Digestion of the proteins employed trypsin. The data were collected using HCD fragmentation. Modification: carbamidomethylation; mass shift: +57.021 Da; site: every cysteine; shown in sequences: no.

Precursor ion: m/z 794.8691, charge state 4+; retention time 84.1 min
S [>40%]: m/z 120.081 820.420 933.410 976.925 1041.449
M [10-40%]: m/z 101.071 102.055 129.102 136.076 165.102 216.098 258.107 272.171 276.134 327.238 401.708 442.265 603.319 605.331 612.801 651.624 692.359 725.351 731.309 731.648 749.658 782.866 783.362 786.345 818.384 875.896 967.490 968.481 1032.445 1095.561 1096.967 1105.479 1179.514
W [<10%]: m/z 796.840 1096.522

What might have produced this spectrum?
KVVDYSQFQESDDADEDYGRDSGPPTKK
Match confidence: confident, 99%
Lower-ranked matches: none found

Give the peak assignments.
ion	m/z
imm Q	101.071
imm E	102.055
imm F	120.081
y1-H2O	129.102
imm Y	136.076
internal SQ	216.098
internal QE	258.107
internal QF	276.134
b3	327.238
b7-H2O++	401.708
b4	442.265
y11++	603.319
b5	605.331
b10++	612.801
y18+++	651.624
b6	692.359
y13++	725.351
y14++	782.866
y14++ M+1	783.362
y21+++	786.345
y15++	818.384
b7	820.420
y16++	875.896
y17++	933.410
b8	967.490
y18++	976.925
y19-H2O++	1032.445
y19++	1041.449
y20-NH3++	1096.967
y20++	1105.479

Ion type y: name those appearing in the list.
y11, y13, y14, y15, y16, y17, y18, y19, y20 and y21.

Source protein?
Nuclear ubiquitous casein and cyclin-dependent kinase substrate 1 (NUCKS1, Q9H1E3), residues 9 to 36.

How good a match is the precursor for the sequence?
The calculated m/z is 794.8627, so the error is +8.0 ppm.